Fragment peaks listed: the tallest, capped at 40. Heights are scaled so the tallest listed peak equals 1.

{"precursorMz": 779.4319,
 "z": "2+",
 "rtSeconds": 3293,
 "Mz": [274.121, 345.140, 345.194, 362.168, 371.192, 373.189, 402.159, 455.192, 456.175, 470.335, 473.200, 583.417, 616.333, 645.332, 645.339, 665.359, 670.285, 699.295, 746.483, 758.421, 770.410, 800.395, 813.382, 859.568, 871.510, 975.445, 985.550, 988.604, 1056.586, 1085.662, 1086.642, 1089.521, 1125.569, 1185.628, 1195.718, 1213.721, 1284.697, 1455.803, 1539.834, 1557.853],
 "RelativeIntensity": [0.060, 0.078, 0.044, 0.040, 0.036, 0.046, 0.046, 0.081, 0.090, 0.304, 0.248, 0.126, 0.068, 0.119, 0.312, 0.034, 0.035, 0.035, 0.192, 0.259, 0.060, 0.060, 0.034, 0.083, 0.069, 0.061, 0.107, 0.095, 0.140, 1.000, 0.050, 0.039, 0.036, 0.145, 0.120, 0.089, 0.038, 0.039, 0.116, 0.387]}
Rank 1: TGADQPELYLPLLK
How sure: 0.99
Modified residues: none; Monoisotopic mass: 1556.8450 Da; Precursor mass error: +2.7 ppm; Share of listed intensity explained: 61%; Bonds covered: 7 of 13; Precursor neutral mass: 1556.849 Da; Residues whose order the peaks leave open: T1-D4, P11-K14
Assignments:
  345.140 b4+
  455.192 b5-H2O+
  456.175 b5-NH3+
  470.335 y4+
  473.200 b5+
  583.417 y5+
  616.333 PELYL internal
  699.295 b7+
  746.483 y6+
  859.568 y7+
  975.445 b9+
  988.604 y8+
  1085.662 y9+
  1195.718 y10-H2O+
  1213.721 y10+
  1557.853 parent+

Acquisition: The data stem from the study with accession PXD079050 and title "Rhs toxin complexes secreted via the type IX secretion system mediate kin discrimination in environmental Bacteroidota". Species sampled: Chryseobacterium nematophagum. Sample details: material: culture supernatant (secreted proteins); time: overnight culture; extract: TCA precipitation. Proteolytic enzyme: trypsin. Spectra were acquired on timsTOF HT.